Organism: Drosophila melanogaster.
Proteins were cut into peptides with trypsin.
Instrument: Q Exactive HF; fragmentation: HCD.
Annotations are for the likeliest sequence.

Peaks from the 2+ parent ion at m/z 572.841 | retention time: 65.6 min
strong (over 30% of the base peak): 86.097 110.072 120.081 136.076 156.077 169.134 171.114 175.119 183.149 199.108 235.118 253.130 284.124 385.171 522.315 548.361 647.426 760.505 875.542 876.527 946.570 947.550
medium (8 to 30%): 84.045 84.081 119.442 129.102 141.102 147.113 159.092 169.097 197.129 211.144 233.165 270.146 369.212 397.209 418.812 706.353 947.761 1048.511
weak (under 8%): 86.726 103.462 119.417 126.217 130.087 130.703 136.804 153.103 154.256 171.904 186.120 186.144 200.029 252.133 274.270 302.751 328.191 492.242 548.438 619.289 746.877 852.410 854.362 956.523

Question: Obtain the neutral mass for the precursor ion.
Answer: Take the m/z, subtract 1.00728, multiply what remains by 2, and you get 1143.667 Da.

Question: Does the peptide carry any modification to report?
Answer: No modification to report.

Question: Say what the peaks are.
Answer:
y1 +R 175.119
y4 +FII 548.361
y5 +V 647.426
y6 +I 760.505
y7 +D 875.542
y8 +A 946.570
y9^2 +P 522.315
b2 +TP 199.108
b3 +A 270.146
b4 +D 385.171
b3-18 252.133
a2 171.114
int(PA-28) 141.102
int(PA) 169.097
int(PAD) 284.124
int(PADI) 397.209
immonium L/I 86.097
immonium F 120.081

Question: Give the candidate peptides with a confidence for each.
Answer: TPADIVFIIR
ID confidence: 0.99

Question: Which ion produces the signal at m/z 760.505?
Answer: The signal at m/z 760.505 corresponds to y6, namely the last 6 residues (IVFIIR), charge 1+.

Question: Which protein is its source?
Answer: DnaJ protein homolog 1 (DnaJ-1, Q24133), residues 224 to 233.